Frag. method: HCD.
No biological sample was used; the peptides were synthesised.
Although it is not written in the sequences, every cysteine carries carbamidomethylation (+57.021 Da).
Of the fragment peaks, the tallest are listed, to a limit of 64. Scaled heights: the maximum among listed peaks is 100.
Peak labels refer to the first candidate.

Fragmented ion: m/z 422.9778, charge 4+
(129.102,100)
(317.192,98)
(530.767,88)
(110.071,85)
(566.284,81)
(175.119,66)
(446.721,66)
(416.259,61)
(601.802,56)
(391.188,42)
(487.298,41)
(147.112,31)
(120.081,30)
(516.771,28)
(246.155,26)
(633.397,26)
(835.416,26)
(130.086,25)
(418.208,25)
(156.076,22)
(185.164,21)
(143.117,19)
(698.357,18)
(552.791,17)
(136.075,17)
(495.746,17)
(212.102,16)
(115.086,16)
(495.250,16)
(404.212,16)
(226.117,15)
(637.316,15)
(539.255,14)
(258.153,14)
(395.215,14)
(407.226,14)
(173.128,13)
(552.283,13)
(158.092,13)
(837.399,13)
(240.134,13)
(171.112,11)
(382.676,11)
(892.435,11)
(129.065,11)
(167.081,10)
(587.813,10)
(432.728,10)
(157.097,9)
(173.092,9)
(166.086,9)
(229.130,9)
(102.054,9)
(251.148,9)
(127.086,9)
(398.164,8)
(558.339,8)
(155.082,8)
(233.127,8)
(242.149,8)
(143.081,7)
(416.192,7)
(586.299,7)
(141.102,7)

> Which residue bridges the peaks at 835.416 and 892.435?
The gap equals 57.019 and corresponds to glycine (G), which has a residue mass of 57.021.

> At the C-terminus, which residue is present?
R, arginine.

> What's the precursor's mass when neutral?
1687.882 Da, the result of (m/z minus 1.00728) times 4.

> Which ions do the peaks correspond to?
- immonium E, 102.054
- immonium H, 110.071
- AA-CO internal, 115.086
- GP-CO internal, 127.086
- AA internal, 143.081
- AV-CO internal, 143.117
- GP internal, 155.082
- y1-NH3, 158.092
- AV internal, 171.112
- a2, 173.092
- y1, 175.119
- GPA internal, 226.117
- y2-NH3, 229.130
- PAA internal, 240.134
- AAV internal, 242.149
- y2, 246.155
- y3, 317.192
- y4, 416.259
- b8++, 418.208
- b9++, 446.721
- y5, 487.298
- b10++, 495.250
- b11++, 530.767
- y6, 558.339
- b12++, 566.284
- b13++, 601.802
- b14++, 637.316
- b7, 698.357
- b8, 835.416
- b9, 892.435

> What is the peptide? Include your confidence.
AERAAQAHGPAAAAVAAR
Estimated confidence: high, 99%

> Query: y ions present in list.
y1, y2, y3, y4, y5 and y6.

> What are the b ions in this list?
b7, b8, b9, b10, b11, b12, b13 and b14.

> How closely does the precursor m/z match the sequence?
Compared with the calculated m/z (422.9789), the error amounts to -2.7 ppm.